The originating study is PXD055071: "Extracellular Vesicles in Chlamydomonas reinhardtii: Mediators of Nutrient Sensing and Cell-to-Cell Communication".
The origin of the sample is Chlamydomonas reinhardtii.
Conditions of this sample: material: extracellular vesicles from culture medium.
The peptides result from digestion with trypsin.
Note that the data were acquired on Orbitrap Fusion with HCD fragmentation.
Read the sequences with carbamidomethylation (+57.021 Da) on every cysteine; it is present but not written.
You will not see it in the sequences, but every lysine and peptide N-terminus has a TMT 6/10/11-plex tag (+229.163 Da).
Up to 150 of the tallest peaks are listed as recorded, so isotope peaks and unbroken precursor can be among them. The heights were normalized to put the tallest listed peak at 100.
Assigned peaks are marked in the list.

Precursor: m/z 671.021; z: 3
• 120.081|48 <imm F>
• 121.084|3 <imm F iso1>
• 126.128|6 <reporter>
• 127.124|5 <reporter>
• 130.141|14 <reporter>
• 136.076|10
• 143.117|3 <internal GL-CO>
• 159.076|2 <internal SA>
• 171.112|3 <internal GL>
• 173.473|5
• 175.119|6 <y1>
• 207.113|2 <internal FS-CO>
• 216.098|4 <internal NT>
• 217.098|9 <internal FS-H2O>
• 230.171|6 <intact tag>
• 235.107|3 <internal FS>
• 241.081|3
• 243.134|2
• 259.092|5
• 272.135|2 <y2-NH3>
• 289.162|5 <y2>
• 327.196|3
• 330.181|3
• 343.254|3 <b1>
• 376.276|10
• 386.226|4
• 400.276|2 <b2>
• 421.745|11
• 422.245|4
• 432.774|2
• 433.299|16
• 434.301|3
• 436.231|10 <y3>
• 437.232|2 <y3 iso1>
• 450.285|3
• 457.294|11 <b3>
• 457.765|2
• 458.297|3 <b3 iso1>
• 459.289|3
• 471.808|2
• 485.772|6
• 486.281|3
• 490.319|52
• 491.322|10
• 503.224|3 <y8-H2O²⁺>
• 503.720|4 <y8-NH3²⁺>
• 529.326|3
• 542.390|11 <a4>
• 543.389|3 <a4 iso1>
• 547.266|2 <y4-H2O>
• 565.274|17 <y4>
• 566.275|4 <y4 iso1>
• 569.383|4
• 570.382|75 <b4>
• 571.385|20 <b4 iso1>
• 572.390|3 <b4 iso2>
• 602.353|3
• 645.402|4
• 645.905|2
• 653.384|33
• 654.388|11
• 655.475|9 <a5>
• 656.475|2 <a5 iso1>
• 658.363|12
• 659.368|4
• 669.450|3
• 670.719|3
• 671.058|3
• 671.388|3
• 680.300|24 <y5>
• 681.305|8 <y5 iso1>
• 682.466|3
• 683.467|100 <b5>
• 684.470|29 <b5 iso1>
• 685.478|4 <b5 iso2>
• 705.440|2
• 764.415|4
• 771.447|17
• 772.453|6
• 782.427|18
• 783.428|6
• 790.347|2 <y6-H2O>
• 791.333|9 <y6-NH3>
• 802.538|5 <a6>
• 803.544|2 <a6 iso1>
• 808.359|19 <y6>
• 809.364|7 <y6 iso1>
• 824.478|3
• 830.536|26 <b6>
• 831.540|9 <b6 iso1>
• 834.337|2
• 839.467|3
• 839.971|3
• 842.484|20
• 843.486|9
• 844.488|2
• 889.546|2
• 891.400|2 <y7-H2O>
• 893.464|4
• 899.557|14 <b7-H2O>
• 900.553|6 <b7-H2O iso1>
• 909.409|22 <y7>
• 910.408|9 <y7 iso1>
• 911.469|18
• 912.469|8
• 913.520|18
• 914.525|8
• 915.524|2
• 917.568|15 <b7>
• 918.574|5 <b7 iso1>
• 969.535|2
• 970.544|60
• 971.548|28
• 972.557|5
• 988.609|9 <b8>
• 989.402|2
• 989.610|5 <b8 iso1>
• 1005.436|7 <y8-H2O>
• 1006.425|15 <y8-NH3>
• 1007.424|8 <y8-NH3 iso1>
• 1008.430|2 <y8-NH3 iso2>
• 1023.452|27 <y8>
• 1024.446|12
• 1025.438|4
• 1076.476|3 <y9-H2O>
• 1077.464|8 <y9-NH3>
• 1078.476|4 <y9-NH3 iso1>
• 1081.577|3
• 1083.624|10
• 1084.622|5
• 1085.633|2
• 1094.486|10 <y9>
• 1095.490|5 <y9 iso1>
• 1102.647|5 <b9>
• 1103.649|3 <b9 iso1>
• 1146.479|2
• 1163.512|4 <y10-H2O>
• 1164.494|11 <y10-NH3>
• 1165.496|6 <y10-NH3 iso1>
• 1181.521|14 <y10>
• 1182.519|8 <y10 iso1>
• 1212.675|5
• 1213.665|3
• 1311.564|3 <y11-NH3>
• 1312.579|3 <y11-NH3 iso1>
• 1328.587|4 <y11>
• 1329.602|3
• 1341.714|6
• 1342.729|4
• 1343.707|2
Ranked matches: {"LGGLLFSANTQDEFNR": "99%"}
Calculated monoisotopic mass: 2010.0373 Da
Intensity explained: 58%
Backbone bonds with an ion: 15 of 15
Protein match: C-type lectin domain-containing protein (CHLRE_12g552300v5, A0A2K3D619)
Position in protein: 578-593
Organism: Chlamydomonas reinhardtii